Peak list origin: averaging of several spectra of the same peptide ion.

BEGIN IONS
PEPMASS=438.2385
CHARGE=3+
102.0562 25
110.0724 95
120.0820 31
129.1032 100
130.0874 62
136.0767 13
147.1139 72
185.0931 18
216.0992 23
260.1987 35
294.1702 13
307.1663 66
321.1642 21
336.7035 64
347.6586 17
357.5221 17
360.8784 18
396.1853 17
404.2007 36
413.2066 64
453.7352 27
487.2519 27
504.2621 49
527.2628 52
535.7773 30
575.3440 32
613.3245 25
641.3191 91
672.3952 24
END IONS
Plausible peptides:
  FRAEHPSVEIK [almost certain]
Elemental formula: C59H93N17O17
Monoisotopic mass: 1311.6935 Da
Organism: Escherichia coli
Marked peaks:
mz,ion
102.0562,imm. E
110.0724,imm. H
120.0820,imm. F
129.1032,y1-H2O
130.0874,y1-NH3
147.1139,y1
185.0931,PS internal
260.1987,y2
321.1642,b5(2+)
336.7035,y6(2+)
404.2007,b7-H2O(2+)
413.2066,b7(2+)
453.7352,b8-H2O(2+)
504.2621,b4
527.2628,b9(2+)
575.3440,y5
613.3245,a5
641.3191,b5
672.3952,y6

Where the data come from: Source species: Escherichia coli. Note that fragmentation was by HCD.